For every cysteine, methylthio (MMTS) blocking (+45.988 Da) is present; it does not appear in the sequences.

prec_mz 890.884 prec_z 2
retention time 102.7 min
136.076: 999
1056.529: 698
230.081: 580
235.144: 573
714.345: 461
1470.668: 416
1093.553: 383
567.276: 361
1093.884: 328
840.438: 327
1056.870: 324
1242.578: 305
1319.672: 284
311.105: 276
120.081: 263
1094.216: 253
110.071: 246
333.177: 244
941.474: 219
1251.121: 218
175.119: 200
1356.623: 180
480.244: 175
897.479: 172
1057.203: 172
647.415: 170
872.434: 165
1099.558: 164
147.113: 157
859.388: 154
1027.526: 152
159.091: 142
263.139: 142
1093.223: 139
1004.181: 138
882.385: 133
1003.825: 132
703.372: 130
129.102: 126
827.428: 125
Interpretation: YM[Oxidation]NNWDNIFSFGEK
Estimated probability: 0.99
Modifications: oxidation on M2 | Molecular formula: C81H109N19O25S | Calculated monoisotopic mass: 1779.7563 Da | Source protein: Sterol 26-hydroxylase, mitochondrial (Cyp27a1, P17178) | Observed mass: 1779.753 Da
Annotated peaks:
136.076: 999 imm Y
1056.529: 698 ?
230.081: 580 ?
235.144: 573 ?
714.345: 461 y6
1470.668: 416 y12
1093.553: 383 ?
567.276: 361 y5
1093.884: 328 ?
840.438: 327 ?
1056.870: 324 ?
1242.578: 305 y10
1319.672: 284 ?
311.105: 276 b2
120.081: 263 imm F
1094.216: 253 ?
110.071: 246 ?
333.177: 244 y3
941.474: 219 y8
1251.121: 218 ?
175.119: 200 ?
1356.623: 180 y11
480.244: 175 y4
897.479: 172 ?
1057.203: 172 ?
647.415: 170 ?
872.434: 165 ?
1099.558: 164 ?
147.113: 157 y1
859.388: 154 ?
1027.526: 152 ?
159.091: 142 imm W
263.139: 142 ?
1093.223: 139 ?
1004.181: 138 ?
882.385: 133 ?
1003.825: 132 ?
703.372: 130 ?
129.102: 126 y1-H2O
827.428: 125 y7

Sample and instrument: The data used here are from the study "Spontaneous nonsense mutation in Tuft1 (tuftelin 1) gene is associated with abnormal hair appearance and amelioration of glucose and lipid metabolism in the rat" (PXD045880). The sample was sourced from Rattus norvegicus. Sample conditions: strain: BXH6 recombinant inbred; material: liver; genotype: Tuft1 nonsense mutant. The digest was prepared with trypsin. Mass spectrometer: Orbitrap Exploris 480. Fragmentation method: HCD.